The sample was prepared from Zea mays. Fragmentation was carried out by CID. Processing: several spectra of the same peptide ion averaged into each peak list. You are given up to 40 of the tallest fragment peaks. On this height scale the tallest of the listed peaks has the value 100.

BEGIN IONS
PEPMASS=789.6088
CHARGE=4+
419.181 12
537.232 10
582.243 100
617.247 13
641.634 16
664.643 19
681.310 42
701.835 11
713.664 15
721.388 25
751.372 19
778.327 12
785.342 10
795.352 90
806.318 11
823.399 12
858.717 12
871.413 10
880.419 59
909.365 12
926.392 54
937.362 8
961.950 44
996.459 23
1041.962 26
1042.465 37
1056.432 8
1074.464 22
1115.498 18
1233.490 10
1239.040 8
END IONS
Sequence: LLHGSNVPC[Carbamidomethyl]TSHVVGSNYC[Carbamidomethyl]FMNVYEDR, highly likely
PTMs: carbamidomethylation on C9 and carbamidomethylation on C19; Formula: C135H203N39O43S3; Explained intensity: 86%; Bond coverage: 12 of 26; Order taken from the database: L1-V7, P8-V13, G15-S16, E25-R27
Identified fragments: 419.181 [y3]; 537.232 [y8²⁺]; 582.243 [y4]; 617.247 [y9²⁺]; 641.634 [b18³⁺]; 681.310 [y5]; 701.835 [b13²⁺]; 721.388 [b7]; 751.372 [b14²⁺]; 778.327 [y6-NH3]; 785.342 [parent-NH3⁴⁺]; 795.352 [y6]; 823.399 [b16²⁺]; 858.717 [b23³⁺]; 871.413 [b17-H2O²⁺]; 880.419 [b17²⁺]; 909.365 [y7-NH3]; 926.392 [y7]; 961.950 [b18²⁺]; 1041.962 [b19²⁺]; 1042.465 [b19²⁺ iso1]; 1056.432 [y8-NH3]; 1115.498 [b20²⁺]; 1233.490 [y9]